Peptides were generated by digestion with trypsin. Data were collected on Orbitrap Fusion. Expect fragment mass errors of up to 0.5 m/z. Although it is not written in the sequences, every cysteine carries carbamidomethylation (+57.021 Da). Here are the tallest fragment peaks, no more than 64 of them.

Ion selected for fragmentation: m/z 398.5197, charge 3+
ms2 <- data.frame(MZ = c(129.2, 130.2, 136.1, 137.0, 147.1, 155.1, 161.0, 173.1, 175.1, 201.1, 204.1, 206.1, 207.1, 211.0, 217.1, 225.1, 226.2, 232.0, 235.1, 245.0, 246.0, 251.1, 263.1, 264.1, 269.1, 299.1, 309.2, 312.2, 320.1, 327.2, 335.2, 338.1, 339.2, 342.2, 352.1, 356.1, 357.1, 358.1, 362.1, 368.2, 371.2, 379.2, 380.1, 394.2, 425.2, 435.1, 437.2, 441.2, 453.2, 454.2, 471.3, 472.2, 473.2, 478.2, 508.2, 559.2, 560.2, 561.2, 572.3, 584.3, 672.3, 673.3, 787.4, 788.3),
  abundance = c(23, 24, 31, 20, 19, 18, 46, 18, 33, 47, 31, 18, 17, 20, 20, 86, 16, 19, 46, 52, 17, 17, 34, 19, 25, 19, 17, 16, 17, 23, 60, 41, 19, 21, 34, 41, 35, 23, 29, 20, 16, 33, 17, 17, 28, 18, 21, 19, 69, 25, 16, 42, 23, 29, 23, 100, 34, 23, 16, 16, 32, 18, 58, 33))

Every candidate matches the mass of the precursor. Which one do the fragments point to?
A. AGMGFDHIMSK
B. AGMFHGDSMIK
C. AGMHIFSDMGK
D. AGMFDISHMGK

The answer is D, AGMFDISHMGK.

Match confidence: secure
Peak identities: 147.1 = y1+; 204.1 = y2+; 335.2 = y3+; 472.2 = y4+; 559.2 = y5+; 672.3 = y6+; 225.1 = y6+++; 787.4 = y7+; 394.2 = y7++; 356.1 = y9+++; 362.1 = b7++; 309.2 = b6-H2O++; 232.0 = a3+; 129.2 = b2+ or y1-H2O+; 560.2 = y5+ M+1; 673.3 = y6+ M+1; 788.3 = y7+ M+1